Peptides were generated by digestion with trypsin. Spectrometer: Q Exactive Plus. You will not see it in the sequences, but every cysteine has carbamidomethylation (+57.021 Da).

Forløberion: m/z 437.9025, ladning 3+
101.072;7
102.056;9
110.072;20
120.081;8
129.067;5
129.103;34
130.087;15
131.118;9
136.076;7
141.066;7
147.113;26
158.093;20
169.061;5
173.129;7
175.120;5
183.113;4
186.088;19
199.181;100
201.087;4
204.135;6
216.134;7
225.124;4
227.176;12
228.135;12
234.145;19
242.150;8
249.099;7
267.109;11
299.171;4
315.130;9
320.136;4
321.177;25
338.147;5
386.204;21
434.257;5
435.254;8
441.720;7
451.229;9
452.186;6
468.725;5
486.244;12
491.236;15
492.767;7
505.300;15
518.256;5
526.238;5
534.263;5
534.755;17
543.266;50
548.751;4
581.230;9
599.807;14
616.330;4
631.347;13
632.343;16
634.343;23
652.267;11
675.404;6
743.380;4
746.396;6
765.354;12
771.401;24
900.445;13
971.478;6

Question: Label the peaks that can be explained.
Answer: 147.113 y1; 234.145 y2; 321.177 y3; 434.257 y4; 505.300 y5; 634.343 y6; 771.401 y7; 386.204 y7^2; 900.445 y8; 971.478 y9; 486.244 y9^2; 543.266 y10^2; 599.807 y11^2; 227.176 b2; 129.103 y1-H2O; 130.087 y1-NH3; 216.134 y2-H2O; 616.330 y6-H2O; 441.720 y8-H2O^2; 534.263 y10-H2O^2; 534.755 y10-NH3^2; 199.181 a2; 158.093 internal NA-CO; 186.088 internal NA; 201.087 internal AE; 228.135 internal IN; 249.099 internal EH-H2O; 267.109 internal EH; 299.171 internal INA; 315.130 internal NAE; 320.136 internal AEH-H2O; 338.147 internal AEH; 451.229 internal HEAI; 102.056 immonium E; 110.072 immonium H

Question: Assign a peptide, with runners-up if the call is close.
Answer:
* LINAEHEAISSK | 99%

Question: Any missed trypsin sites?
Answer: Zero missed sites.

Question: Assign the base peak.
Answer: The peak at m/z 199.181 comes from a2, that is, the first 2 residues (LI), charge 1+, minus CO.

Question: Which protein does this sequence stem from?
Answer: Uncharacterized protein (PF3D7_1319800, Q8IEB8), residues 106 to 117.